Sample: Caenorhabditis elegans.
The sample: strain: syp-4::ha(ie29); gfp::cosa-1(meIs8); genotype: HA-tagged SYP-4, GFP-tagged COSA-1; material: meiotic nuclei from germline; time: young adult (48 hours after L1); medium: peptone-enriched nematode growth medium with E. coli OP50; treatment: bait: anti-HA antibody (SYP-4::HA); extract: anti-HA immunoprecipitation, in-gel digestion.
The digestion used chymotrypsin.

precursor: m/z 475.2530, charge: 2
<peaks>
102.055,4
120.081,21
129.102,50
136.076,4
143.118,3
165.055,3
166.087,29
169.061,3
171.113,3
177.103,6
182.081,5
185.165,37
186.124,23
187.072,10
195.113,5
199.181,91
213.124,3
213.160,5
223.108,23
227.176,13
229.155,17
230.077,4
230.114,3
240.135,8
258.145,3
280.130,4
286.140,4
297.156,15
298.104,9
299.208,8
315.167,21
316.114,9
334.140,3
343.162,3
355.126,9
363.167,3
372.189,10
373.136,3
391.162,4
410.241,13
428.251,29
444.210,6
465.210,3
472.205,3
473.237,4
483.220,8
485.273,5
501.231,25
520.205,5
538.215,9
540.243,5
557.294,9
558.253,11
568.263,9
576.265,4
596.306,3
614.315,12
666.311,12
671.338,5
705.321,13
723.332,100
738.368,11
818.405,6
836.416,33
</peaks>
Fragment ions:
- 166.087: y1 +F
- 223.108: y2 +G
- 538.215: y5 +EGE
- 666.311: y6 +K
- 723.332: y7 +G
- 836.416: y8 +L
- 227.176: b2 +LL
- 334.140: y3-18
- 391.162: y4-18
- 520.205: y5-18
- 705.321: y7-18
- 818.405: y8-18
- 199.181: a2
- 143.118: LG-28 internal
- 169.061: EG-18 internal
- 171.113: LG internal
- 186.124: GK internal
- 187.072: EG internal
- 240.135: KE-18 internal
- 258.145: KE internal
- 297.156: GKE-18 internal
- 298.104: EGE-18 internal
- 299.208: LGK internal
- 315.167: GKE internal
- 316.114: EGE internal
- 372.189: GKEG internal
- 373.136: EGEG internal
- 428.251: LGKE internal
- 444.210: KEGE internal
- 102.055: immonium E
- 120.081: immonium F
Candidate sequences:
#1 LLGKEGEGF 0.99
Mods: none | Formula: C43H68N10O14 | Theoretical neutral mass: 948.4916 Da | Bonds covered: 6 of 8 | Precursor neutral mass: 948.491 Da | Residues whose order the peaks leave open: E5-E7